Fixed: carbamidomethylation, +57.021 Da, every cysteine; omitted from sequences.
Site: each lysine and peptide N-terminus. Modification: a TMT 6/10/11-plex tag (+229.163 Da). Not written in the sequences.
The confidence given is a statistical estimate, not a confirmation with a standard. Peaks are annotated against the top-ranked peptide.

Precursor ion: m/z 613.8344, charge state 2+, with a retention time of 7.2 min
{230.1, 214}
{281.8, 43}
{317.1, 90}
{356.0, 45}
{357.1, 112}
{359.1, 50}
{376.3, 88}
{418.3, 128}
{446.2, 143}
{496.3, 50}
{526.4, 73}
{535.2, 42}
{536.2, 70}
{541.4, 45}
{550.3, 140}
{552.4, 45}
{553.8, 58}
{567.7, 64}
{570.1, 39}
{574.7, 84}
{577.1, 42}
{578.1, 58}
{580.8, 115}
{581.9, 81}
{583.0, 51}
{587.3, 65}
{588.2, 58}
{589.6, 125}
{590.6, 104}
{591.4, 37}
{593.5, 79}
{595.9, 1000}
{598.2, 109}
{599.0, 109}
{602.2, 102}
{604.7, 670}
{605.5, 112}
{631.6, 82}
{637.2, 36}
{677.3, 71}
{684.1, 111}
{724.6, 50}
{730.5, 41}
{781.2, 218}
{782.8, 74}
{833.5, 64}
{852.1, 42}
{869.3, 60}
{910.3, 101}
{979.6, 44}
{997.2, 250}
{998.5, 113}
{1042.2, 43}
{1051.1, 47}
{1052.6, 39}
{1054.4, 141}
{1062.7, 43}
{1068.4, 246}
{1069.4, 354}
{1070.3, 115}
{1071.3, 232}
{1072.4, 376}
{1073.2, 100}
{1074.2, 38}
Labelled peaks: y1 at 376.3 | y3 at 550.3 | y4 at 637.2 | y6 at 781.2 | y7 at 910.3 | b1 at 317.1 | b2 at 446.2 | b5 at 677.3 | y1-NH3 at 359.1 | a2 at 418.3 | precursor-H2O 2+ at 604.7
Top candidate: SEGSSSSK (confidence 99%)
Formula: C44[13C]8H89N11[15N]2O20; Matched intensity: 23%; Bonds covered: 5 of 7; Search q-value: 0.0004; Measured neutral mass: 1225.654 Da

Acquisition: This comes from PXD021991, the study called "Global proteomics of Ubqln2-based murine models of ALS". Species in the dataset: Homo sapiens and Mus musculus. Conditions of this sample: material: hippocampus; tmt channels: Ubqln2 knockout and wild type littermates mixed; method: TMT10-plex SPS-MS3, Orbitrap Fusion; fraction: 10. Cleavage enzyme: trypsin. Fragmented by CID. The fragment scans are low resolution (about ±0.5 m/z).